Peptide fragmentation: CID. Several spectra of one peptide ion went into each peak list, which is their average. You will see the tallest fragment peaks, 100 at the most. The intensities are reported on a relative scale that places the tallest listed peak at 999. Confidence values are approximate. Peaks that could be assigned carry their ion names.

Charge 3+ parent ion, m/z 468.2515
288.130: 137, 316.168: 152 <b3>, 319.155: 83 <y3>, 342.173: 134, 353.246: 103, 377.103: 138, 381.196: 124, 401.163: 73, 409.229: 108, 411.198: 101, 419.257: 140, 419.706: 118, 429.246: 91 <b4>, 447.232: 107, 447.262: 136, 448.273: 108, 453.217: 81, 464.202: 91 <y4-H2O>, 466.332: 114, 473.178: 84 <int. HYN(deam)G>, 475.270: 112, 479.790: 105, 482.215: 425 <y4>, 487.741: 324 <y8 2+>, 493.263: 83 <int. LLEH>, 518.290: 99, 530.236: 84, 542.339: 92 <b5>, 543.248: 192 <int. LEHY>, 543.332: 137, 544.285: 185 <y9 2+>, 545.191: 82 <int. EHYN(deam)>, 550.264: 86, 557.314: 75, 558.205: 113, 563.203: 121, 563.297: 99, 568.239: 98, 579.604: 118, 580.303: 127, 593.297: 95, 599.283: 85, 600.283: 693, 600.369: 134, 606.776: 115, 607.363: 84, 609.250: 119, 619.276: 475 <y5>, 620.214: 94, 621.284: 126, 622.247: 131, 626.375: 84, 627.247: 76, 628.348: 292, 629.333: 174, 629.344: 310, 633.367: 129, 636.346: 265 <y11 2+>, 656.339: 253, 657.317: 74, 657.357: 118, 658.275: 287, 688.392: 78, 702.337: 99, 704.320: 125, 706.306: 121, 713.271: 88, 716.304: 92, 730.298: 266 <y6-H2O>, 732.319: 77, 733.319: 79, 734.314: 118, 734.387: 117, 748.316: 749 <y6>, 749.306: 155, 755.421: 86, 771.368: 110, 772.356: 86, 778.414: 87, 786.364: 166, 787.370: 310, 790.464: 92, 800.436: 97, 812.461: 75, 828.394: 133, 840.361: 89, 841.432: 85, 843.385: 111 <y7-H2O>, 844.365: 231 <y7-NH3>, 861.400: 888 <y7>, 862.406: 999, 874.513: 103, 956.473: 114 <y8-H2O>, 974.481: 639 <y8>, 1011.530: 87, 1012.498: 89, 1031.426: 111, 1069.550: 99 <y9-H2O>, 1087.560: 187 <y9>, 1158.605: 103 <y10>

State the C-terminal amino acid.
K, lysine.

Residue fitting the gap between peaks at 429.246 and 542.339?
A difference of 113.093 is observed; it matches leucine or isoleucine (L/I), residue mass 113.084.

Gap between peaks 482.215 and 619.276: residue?
Gap 137.061: histidine (H), residue mass 137.059.

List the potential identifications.
MLAILLEHYN(deam)GK
How sure: 99%

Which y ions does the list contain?
y3, y4, y5, y6, y7, y8, y9, y10 and y11.

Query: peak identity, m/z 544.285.
m/z 544.285 is assigned as y9 2+, that is, the last 9 residues (ILLEHYNGK), charge 2+.

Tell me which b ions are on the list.
b3, b4 and b5.